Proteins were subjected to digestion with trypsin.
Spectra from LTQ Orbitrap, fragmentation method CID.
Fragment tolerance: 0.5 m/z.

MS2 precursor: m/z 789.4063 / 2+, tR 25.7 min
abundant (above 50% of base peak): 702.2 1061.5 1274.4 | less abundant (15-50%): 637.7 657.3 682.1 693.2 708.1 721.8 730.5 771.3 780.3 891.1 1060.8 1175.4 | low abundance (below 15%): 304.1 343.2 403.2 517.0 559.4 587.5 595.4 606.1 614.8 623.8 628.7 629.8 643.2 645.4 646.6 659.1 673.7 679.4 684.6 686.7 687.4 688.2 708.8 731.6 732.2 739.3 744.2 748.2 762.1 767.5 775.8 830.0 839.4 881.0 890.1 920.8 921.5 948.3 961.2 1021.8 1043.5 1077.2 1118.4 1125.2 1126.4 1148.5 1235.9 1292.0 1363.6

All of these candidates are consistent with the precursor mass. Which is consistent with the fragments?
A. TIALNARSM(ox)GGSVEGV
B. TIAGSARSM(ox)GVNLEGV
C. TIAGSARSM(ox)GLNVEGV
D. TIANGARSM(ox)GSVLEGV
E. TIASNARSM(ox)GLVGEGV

(C)
Matched b and y ion counts: 11 for A, 20 for B, 24 for C, 11 for D and 13 for E.

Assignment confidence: very strong
Ions assigned: {"304.1": "y3", "343.2": "b4", "403.2": "y4", "517.0": "y5", "637.7": "b13^2 or y13-18^2", "657.3": "b7", "682.1": "y14^2", "687.4": "y7", "693.2": "b14-18^2", "702.2": "b14^2", "744.2": "b8", "780.3": "precursor-18^2", "891.1": "b9", "921.5": "y9", "948.3": "b10", "1043.5": "b11-18", "1061.5": "b11", "1148.5": "y11", "1175.4": "b12", "1274.4": "b13", "1363.6": "y14"}